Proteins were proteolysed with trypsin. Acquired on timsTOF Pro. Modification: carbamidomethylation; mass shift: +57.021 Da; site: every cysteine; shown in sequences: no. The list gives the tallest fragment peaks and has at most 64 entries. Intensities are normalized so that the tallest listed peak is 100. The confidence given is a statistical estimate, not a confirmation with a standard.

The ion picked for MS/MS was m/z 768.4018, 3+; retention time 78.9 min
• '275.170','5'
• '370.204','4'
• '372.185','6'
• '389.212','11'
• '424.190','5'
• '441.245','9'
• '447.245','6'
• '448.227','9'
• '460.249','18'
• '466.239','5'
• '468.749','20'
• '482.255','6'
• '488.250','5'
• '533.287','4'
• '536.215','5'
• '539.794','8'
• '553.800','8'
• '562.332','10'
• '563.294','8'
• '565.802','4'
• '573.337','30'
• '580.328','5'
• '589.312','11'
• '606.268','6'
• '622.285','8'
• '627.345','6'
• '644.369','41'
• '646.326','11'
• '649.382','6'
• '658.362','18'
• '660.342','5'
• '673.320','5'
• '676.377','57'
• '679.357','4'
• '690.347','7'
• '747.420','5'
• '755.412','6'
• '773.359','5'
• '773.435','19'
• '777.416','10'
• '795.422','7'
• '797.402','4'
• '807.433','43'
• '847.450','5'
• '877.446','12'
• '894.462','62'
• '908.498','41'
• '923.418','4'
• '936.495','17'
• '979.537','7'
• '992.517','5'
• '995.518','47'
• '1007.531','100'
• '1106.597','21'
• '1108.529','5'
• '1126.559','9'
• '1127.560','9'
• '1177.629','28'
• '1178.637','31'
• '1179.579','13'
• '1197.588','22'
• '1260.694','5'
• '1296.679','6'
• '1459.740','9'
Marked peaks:
275.170: y3
372.185: y4-NH3
389.212: y4
460.249: y5
466.239: int(HLTN)
468.749: b8 2+
553.800: b10 2+
562.332: b5
563.294: int(PHLTN)
573.337: y6
589.312: b11 2+
627.345: y7-NH3
644.369: y7
646.326: b12-NH3 2+
658.362: b6-H2O
660.342: int(PHLTNP)
676.377: b6
755.412: b7-H2O
773.435: b7
807.433: y8
877.446: y9-NH3
894.462: y9
908.498: a8
936.495: b8
979.537: a9
995.518: y10
1007.531: b9
1106.597: b10
1108.529: y11-H2O
1126.559: y11
1127.560: y11 M+1
1177.629: b11
1178.637: b11 M+1
1179.579: y12-H2O
1197.588: y12
Matches:
1) LPHLTNPYAVAMTSYALANAGK: very high, 99%
Calculated monoisotopic mass: 2302.1780 Da | Matched intensity: 81% | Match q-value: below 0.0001 | Neutral mass: 2302.184 Da